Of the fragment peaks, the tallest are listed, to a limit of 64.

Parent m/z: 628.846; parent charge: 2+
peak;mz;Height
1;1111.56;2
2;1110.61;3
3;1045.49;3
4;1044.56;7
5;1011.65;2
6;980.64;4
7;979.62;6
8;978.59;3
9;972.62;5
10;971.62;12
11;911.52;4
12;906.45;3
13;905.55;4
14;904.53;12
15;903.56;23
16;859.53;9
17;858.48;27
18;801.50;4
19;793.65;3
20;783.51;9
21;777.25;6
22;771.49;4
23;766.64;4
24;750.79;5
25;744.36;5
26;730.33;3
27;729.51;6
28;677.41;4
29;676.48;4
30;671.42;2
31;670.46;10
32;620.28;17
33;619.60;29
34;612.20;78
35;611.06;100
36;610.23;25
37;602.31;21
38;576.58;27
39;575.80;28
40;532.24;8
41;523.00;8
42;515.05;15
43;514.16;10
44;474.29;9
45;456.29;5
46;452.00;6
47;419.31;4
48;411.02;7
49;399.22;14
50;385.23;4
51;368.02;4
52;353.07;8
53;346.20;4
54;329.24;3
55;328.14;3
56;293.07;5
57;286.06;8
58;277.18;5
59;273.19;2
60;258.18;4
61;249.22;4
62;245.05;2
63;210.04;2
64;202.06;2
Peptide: (cam)-VELEAALQQAK (45%) / VE(cam)LEAALQQAK (25%)
The fragments leave the site open.
Annotated peaks under the best match: 258.18 = a2; 286.06 = b2; 328.14 = y3-H2O; 329.24 = y3-NH3; 346.20 = y3; 399.22 = b3; 456.29 = y4-H2O; 474.29 = y4; 670.46 = b6; 671.42 = b6+i; 729.51 = y7; 730.33 = y7+i; 783.51 = b7; 858.48 = y8; 859.53 = y8+i; 911.52 = b8; 971.62 = y9; 972.62 = y9+i; 1110.61 = b10; 1111.56 = b10+i

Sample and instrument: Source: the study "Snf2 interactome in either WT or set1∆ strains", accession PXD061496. Source organism: Saccharomyces cerevisiae. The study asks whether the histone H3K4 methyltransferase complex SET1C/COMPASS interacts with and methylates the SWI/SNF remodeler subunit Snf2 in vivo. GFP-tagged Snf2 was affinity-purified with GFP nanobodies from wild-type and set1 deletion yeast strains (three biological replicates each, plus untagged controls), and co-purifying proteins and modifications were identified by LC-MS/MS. Conditions of this sample: material: Snf2-GFP affinity purification; extract: GFP nanobody pull-down, in-gel trypsin digest. The proteins had been digested by trypsin. The mass spectrometer was Orbitrap Fusion. Fragments were measured at unit resolution, so match them within 0.5 m/z.